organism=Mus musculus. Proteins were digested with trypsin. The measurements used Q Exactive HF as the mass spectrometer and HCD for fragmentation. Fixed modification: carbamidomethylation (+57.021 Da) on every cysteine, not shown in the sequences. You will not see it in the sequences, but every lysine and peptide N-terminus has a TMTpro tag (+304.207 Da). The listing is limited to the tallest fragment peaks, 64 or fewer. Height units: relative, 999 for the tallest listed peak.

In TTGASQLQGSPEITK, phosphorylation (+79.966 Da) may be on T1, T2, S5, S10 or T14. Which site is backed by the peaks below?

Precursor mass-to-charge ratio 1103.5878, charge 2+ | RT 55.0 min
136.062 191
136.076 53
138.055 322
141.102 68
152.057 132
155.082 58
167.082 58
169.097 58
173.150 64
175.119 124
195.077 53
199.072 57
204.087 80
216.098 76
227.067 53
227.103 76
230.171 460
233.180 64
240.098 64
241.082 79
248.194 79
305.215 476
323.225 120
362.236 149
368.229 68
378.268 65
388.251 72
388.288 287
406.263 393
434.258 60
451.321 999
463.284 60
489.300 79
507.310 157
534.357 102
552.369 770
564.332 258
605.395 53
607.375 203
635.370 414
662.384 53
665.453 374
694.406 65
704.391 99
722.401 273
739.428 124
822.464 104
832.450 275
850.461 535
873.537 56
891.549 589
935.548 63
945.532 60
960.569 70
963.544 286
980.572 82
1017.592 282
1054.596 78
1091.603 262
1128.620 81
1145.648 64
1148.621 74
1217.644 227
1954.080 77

Site = S10; peptide = TTGASQLQGS[Phospho]PEITK. There is a fit between y2 at 552.369, y3 at 665.453 and y5 at 891.549 and S10, and none between y2 at 552.369, y3 at 665.453 and y5 at 891.549 and T14. The ions b5 at 722.401, b6 at 850.461 and b7 at 963.544 fit S10 and not S5. S10, not T2, is consistent with b4 at 635.370, b6 at 850.461 and b7 at 963.544.

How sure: 0.99
Interpreted peaks: 216.098 internal SQ, 227.103 internal PE, 305.215 tag ion, 378.268 a1, 406.263 b1, 451.321 y1, 489.300 b2-H2O, 507.310 b2, 534.357 y2-H2O, 552.369 y2, 564.332 b3, 607.375 a4, 635.370 b4, 665.453 y3, 694.406 a5, 704.391 b5-H2O, 722.401 b5, 822.464 a6, 832.450 b6-H2O, 850.461 b6, 873.537 y5-H2O, 891.549 y5, 935.548 a7, 945.532 b7-H2O, 960.569 y6-H3PO4, 963.544 b7, 1017.592 y7-H3PO4, 1054.596 precursor-H3PO4²⁺, 1091.603 b8, 1145.648 y8-H3PO4, 1148.621 b9, 1217.644 b10-H3PO4